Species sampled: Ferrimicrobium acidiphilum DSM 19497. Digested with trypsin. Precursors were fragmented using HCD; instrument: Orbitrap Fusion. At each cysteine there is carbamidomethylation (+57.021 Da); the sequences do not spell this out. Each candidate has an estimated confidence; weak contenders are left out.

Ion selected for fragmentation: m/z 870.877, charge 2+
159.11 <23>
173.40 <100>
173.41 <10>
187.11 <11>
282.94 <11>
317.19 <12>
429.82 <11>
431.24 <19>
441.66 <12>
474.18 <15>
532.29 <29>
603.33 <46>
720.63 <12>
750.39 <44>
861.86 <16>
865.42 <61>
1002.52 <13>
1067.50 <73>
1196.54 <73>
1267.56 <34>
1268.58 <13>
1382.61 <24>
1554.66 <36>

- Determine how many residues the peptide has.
  16 residues.

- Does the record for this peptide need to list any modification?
  Yes. Reportable: oxidation on W8.

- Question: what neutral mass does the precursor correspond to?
  It is 1739.739 Da, since (m/z − 1.00728) × 2 gives that value.

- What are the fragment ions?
  317.19: y3 +AAR | 431.24: y4 +N | 532.29: y5 +T | 603.33: y6 +A | 750.39: y7 +F | 865.42: y8 +D | 1067.50: y9 +W[Oxidation] | 1196.54: y10 +E | 1267.56: y11 +A | 1382.61: y12 +D | 1554.66: y14 +GD | 187.11: b2 +SV | 474.18: b5 +GDD | 159.11: a2 | 861.86: prec-H2O^2

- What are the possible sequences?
  SVGDDAEW[Oxidation]DFATNAAR
Chance of being right: 90%
Other possibilities: none in contention

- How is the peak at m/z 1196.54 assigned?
  The signal at m/z 1196.54 is annotated y10: the last 10 residues (EWDFATNAAR), charge 1+.

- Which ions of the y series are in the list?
  y3, y4, y5, y6, y7, y8, y9, y10, y11, y12 and y14.